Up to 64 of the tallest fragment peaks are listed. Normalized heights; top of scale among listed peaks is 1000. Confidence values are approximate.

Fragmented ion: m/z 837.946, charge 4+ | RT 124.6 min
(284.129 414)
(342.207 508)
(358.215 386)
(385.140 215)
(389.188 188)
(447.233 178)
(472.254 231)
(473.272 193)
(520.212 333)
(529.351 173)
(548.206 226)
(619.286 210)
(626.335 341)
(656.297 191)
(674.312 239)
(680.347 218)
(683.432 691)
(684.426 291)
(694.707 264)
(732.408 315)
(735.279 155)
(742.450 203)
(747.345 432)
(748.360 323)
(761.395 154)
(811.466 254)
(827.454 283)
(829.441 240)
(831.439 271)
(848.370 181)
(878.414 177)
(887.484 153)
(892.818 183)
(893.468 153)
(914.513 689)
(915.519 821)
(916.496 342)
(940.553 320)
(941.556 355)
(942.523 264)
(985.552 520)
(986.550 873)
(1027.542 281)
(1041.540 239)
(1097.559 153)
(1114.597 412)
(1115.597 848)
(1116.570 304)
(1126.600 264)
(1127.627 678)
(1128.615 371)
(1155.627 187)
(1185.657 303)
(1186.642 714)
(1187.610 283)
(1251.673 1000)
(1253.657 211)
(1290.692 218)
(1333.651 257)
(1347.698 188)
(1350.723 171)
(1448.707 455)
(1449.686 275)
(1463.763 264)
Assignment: ESDTGLAPPALWDLAADKQTLQSEQPLQVAR (tentative)
Observed mass: 3347.755 Da
Labelled peaks:
mz,ion
1251.673,y11-NH3
683.432,y6
342.207,y6 2+
1448.707,b14-H2O
626.335,y11-NH3 2+
1027.542,y9
1333.651,b25 2+
811.466,y7
674.312,b7
656.297,b7-H2O
1155.627,y10
1097.559,b21 2+

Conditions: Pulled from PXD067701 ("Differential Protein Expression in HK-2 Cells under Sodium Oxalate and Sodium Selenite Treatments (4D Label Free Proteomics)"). This sample is of Homo sapiens origin. Digestion: trypsin. Fragmentation was carried out by HCD, with Q Exactive as the instrument.